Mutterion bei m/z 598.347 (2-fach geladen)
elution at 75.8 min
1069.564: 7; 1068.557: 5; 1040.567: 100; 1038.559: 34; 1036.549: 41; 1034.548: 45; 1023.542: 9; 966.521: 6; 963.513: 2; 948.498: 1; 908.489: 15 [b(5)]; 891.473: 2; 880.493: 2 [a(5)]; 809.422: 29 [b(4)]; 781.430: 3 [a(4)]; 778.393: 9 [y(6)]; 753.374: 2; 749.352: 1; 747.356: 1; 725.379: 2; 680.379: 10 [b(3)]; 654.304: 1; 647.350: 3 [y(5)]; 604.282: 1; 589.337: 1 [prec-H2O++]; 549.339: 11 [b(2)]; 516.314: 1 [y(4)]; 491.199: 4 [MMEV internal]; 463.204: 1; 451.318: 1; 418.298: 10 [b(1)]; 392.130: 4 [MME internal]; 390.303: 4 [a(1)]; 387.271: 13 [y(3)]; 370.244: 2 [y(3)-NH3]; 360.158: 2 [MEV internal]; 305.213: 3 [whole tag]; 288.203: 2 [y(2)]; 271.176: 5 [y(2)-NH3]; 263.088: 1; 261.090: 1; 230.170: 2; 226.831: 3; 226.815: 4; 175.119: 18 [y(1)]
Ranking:
  (tmtpro)-IMMEVIR (0.99)
Theoretical neutral mass: 1194.6789 Da
Explained intensity: 36%
Order not shown by the fragments: none

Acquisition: Proteins were subjected to digestion with trypsin. The measurements were made on Orbitrap Fusion Lumos.